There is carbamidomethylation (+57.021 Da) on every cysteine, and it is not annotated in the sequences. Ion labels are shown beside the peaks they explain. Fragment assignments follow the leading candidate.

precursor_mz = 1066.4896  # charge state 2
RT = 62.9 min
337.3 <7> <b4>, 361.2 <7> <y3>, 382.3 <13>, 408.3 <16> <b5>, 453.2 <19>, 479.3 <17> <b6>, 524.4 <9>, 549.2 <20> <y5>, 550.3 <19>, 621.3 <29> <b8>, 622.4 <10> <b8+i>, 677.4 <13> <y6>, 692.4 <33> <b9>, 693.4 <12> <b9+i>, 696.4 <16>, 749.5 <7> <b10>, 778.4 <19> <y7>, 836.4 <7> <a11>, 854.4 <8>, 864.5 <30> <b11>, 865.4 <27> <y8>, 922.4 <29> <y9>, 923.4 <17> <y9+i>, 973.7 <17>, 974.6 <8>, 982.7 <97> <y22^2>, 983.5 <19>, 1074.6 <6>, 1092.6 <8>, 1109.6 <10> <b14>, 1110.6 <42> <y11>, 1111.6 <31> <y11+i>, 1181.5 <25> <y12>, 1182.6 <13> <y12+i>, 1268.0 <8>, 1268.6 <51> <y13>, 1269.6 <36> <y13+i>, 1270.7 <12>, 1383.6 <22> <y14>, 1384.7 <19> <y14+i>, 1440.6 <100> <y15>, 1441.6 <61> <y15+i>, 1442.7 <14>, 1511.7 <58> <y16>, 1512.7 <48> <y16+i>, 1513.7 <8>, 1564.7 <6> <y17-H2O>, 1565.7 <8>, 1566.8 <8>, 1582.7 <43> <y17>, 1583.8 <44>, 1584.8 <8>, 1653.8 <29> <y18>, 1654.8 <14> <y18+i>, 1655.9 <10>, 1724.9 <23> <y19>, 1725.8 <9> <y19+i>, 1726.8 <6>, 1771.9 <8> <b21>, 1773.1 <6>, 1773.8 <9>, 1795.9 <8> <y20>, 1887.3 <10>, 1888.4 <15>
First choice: PAPAAAAAAGDSASTGSTQGMDAR
Match probability: 99%
Elemental formula: C84H138N28O35S | Theoretical neutral mass: 2130.9600 Da | Precursor mass error: +2.2 ppm | Cleavages seen: 18 of 23 | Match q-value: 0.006 | Protein match: Flp pilus assembly protein TadA (TadA, Q6MRH3) | Protein positions: 260-283 | Taxon: Bdellovibrio bacteriovorus | Measured neutral mass: 2130.965 Da | Order not shown by the fragments: P1-A2, P3-A4, G20-M21, D22-R24

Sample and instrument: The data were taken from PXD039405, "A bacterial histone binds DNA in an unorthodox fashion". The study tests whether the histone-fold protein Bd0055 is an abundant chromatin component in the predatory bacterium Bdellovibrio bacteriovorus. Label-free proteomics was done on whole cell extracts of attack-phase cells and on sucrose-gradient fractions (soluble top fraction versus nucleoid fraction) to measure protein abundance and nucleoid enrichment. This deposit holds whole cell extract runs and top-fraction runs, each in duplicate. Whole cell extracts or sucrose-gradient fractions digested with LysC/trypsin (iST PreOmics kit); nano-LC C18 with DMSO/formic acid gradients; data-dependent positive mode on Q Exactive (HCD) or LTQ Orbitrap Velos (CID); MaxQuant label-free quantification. The proteins had been digested by trypsin. Fragmented by CID. Fragment m/z values are accurate only to about 0.5.